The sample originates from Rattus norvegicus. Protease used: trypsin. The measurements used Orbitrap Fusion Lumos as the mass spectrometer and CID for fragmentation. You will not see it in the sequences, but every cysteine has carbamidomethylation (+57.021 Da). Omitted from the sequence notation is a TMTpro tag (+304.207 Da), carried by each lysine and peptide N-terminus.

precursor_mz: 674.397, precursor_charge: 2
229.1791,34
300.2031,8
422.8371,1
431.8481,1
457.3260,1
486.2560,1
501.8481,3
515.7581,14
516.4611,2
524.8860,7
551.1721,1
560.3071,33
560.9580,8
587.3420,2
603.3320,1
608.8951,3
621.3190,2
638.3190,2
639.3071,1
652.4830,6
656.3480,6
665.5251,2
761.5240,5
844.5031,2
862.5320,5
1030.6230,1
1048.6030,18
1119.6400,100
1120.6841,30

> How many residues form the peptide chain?
9 residues.

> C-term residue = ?
Leucine or isoleucine (L/I).

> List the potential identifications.
#1 ELTITWAPL | 99%

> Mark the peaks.
300.20: y3+ | 486.26: y4+ | 587.34: y5+ | 844.50: b5-H2O+ | 862.53: b5+ | 1030.62: b6-H2O+ | 1048.60: b6+ | 1119.64: b7+

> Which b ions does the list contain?
b5, b6 and b7.

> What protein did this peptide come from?
Contactin-1 (Cntn1, Q63198), residues 724 to 732.

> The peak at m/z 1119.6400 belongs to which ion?
Peak at m/z 1119.6400, assigned b7+: the first 7 residues (ELTITWA), charge 1+.

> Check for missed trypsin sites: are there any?
It has none.